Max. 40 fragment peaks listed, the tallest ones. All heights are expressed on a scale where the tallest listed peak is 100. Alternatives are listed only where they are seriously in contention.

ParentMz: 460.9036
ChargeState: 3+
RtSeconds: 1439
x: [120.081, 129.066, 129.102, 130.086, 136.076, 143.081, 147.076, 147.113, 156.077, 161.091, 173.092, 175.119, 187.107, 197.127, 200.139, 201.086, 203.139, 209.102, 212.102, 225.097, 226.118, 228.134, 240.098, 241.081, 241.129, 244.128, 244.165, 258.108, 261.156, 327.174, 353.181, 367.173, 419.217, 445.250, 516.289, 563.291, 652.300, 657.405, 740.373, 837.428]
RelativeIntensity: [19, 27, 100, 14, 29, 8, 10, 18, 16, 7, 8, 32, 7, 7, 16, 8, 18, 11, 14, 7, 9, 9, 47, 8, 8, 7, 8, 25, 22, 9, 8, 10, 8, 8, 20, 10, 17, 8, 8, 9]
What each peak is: 175.119 (y1 +R); 445.250 (y4 +AQA); 516.289 (y5 +A); 327.174 (y6^2 +H); 740.373 (y7 +S); 837.428 (y8 +P); 419.217 (y8^2); 161.091 (a2)
Candidate: STNLGAPSHAAQAR (confidence 90%)
Modified residues: none
Formula: C56H93N21O20
Mass error: -1.2 ppm
Backbone bonds with an ion: 6 of 13
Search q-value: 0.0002
Neutral mass: 1379.689 Da
Residues whose order the peaks leave open: S1-A6, A11-A13

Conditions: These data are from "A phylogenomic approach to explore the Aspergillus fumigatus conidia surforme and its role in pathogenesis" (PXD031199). Recorded for this sample: material: conidial surface peptides (trypsin shaving); medium: potato dextrose agar. The peptides come from proteins digested with trypsin. Acquired on Q Exactive HF.